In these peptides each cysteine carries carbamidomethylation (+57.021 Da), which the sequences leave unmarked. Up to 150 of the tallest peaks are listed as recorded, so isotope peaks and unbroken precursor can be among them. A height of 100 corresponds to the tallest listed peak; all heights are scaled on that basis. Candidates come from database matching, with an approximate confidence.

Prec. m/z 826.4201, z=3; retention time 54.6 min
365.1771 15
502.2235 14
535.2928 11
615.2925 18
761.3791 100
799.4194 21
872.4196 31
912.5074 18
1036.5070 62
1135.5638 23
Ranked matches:
* VTDADIIALVSDEVFQPEAVW(+31.99)K (very weak)
* VTDADLIALVSDEVFQPEAVW(+31.99)K (very weak)
The sequence fits with Ile and with Leu.
Precursor neutral mass: 2476.238 Da
Fragment annotation, taking the likeliest candidate: 365.1771 (y2), 502.2235 (b5), 535.2928 (y4), 615.2925 (b6), 761.3791 (y6), 799.4194 (b8), 872.4196 (y7-NH3), 912.5074 (b9), 1036.5070 (y8), 1135.5638 (y9)

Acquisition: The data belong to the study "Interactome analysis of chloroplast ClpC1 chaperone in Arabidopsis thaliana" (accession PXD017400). The sample derives from Arabidopsis thaliana. The protein sample was treated with trypsin for digestion. The mass spectrometer was Q Exactive.